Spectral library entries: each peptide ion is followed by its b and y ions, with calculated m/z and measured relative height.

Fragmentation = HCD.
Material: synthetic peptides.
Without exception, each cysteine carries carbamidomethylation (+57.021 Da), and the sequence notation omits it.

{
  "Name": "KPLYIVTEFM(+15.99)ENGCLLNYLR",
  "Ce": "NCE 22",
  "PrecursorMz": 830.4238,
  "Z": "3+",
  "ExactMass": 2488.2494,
  "mzs": [175.119, 288.203, 451.266, 476.258, 502.302, 561.790, 565.309, 615.386, 619.828, 626.311, 678.393, 684.349, 699.829, 714.455, 741.371, 769.882, 773.363, 791.477, 849.897, 888.408, 906.439, 944.545, 951.508, 962.981, 1008.530, 1020.002, 1091.614, 1101.534, 1122.572, 1238.649, 1251.615],
  "intensities": [333, 333, 444, 111, 111, 111, 999, 222, 333, 222, 777, 333, 111, 222, 555, 333, 222, 555, 222, 111, 333, 333, 333, 222, 555, 222, 222, 111, 333, 111, 222],
  "ann": ["y1+", "y2+", "y3+", "y7++", "b4+", "y9++", "y4+", "b5+", "b10++", "y10++", "y5+", "b11++", "y11++", "b6+", "b12++", "b13++", "y12++", "y6+", "b14++", "y14++", "b15++", "b8+", "y7+", "b16++", "y8+", "b17++", "b9+", "b18++", "y9+", "b10+", "y10+"]
}

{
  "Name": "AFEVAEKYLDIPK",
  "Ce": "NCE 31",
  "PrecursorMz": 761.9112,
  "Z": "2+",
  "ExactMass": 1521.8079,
  "mzs": [147.113, 219.113, 244.166, 348.155, 357.250, 447.224, 472.277, 503.284, 518.261, 538.803, 585.361, 588.337, 647.304, 652.858, 726.393, 748.424, 775.398, 876.519, 938.462, 1005.562, 1051.546, 1076.599, 1166.573, 1175.667, 1279.657, 1304.710],
  "intensities": [100, 320, 999, 350, 180, 100, 40, 10, 60, 30, 40, 130, 70, 120, 80, 100, 20, 90, 60, 130, 50, 240, 210, 90, 120, 80],
  "ann": ["y1+", "b2+", "y2+", "b3+", "y3+", "b4+", "y4+", "y8++", "b5+", "y9++", "y5+", "y10++", "b6+", "y11++", "y12++", "y6+", "b7+", "y7+", "b8+", "y8+", "b9+", "y9+", "b10+", "y10+", "b11+", "y11+"]
}

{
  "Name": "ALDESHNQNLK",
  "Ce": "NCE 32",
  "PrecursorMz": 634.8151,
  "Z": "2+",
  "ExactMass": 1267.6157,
  "mzs": [147.113, 185.128, 260.197, 300.155, 374.240, 377.204, 420.720, 429.198, 448.199, 485.241, 502.298, 505.220, 516.230, 542.755, 561.762, 599.297, 616.341, 653.289, 753.400, 767.332, 840.432, 895.390, 969.475, 1009.433, 1084.502, 1122.517, 1197.586],
  "intensities": [514, 588, 220, 426, 176, 162, 279, 73, 44, 264, 162, 73, 44, 999, 29, 514, 588, 147, 514, 118, 691, 191, 279, 382, 925, 162, 15],
  "ann": ["y1+", "b2+", "y2+", "b3+", "y3+", "y6++", "y7++", "b4+", "b8++", "y8++", "y4+", "b9++", "b5+", "y9++", "b10++", "y10++", "y5+", "b6+", "y6+", "b7+", "y7+", "b8+", "y8+", "b9+", "y9+", "b10+", "y10+"]
}

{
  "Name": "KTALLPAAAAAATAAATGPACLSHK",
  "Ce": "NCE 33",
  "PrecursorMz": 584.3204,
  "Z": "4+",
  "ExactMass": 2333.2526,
  "mzs": [147.113, 284.172, 312.708, 348.226, 371.204, 383.745, 406.708, 414.271, 419.263, 435.219, 454.782, 484.288, 485.742, 490.300, 521.261, 527.355, 556.779, 592.298, 642.822, 644.318, 678.340, 695.445, 713.859, 715.356, 749.378, 766.482, 812.408, 837.519, 869.430, 908.556, 970.477, 979.594, 1041.515, 1112.552, 1183.589],
  "intensities": [350, 150, 270, 150, 180, 240, 140, 200, 519, 270, 280, 120, 250, 100, 290, 789, 310, 340, 340, 210, 290, 619, 160, 130, 170, 819, 689, 659, 999, 290, 739, 70, 509, 290, 90],
  "ann": ["y1+", "y2+", "b6++", "b7++", "y3+", "b8++", "y7++", "b4+", "b9++", "y8++", "b10++", "y4+", "y9++", "b11++", "y10++", "b5+", "y11++", "y12++", "y13++", "y5+", "y14++", "b7+", "y15++", "y6+", "y16++", "b8+", "y7+", "b9+", "y8+", "b10+", "y9+", "b11+", "y10+", "y11+", "y12+"]
}

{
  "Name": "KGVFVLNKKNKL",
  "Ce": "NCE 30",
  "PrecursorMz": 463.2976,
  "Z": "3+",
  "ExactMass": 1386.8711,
  "mzs": [132.102, 186.124, 251.671, 260.197, 285.192, 315.719, 372.740, 374.240, 429.282, 432.261, 478.816, 502.335, 507.827, 531.329, 552.350, 564.848, 601.885, 628.896, 630.395, 644.413, 744.473, 758.456, 857.557, 886.551, 956.625, 1103.693],
  "intensities": [100, 40, 20, 90, 80, 50, 70, 100, 120, 170, 100, 230, 20, 310, 350, 280, 150, 100, 999, 90, 230, 30, 170, 40, 60, 40],
  "ann": ["y1+", "b2+", "y4++", "y2+", "b3+", "y5++", "y6++", "y3+", "y7++", "b4+", "y8++", "y4+", "b9++", "b5+", "y9++", "b10++", "y10++", "b11++", "y11++", "b6+", "y6+", "b7+", "y7+", "b8+", "y8+", "y9+"]
}

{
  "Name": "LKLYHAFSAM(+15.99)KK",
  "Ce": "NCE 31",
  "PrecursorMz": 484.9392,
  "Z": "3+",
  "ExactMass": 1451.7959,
  "mzs": [147.113, 242.186, 275.208, 328.200, 355.270, 363.719, 399.713, 437.253, 468.242, 493.280, 549.774, 580.312, 606.316, 655.393, 670.363, 727.381, 798.418, 935.477],
  "intensities": [410, 190, 90, 180, 50, 90, 70, 40, 529, 50, 250, 250, 999, 70, 569, 300, 250, 60],
  "ann": ["y1+", "b2+", "y2+", "b5++", "b3+", "b6++", "y7++", "b7++", "y8++", "y4+", "y9++", "y5+", "y10++", "b5+", "y11++", "y6+", "y7+", "y8+"]
}

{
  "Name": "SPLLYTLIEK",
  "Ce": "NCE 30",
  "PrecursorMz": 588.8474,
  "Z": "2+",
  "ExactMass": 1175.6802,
  "mzs": [147.113, 185.092, 276.155, 298.176, 389.239, 411.260, 502.324, 545.331, 574.324, 603.371, 675.371, 766.435, 788.455, 879.519, 992.603, 1089.655],
  "intensities": [140, 450, 160, 639, 120, 230, 80, 420, 20, 260, 30, 999, 30, 839, 470, 30],
  "ann": ["y1+", "b2+", "y2+", "b3+", "y3+", "b4+", "y4+", "y9++", "b5+", "y5+", "b6+", "y6+", "b7+", "y7+", "y8+", "y9+"]
}

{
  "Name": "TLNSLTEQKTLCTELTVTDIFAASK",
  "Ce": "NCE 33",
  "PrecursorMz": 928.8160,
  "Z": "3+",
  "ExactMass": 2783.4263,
  "mzs": [147.113, 215.139, 234.145, 305.182, 329.182, 376.219, 416.214, 523.287, 529.298, 636.372, 751.398, 852.446, 951.515, 1015.542, 1052.562, 1116.589, 1165.646, 1294.689, 1395.737, 1555.767],
  "intensities": [230, 859, 490, 430, 240, 709, 320, 749, 130, 460, 390, 999, 659, 220, 889, 180, 350, 170, 120, 150],
  "ann": ["y1+", "b2+", "y2+", "y3+", "b3+", "y4+", "b4+", "y5+", "b5+", "y6+", "y7+", "y8+", "y9+", "b9+", "y10+", "b10+", "y11+", "y12+", "y13+", "y14+"]
}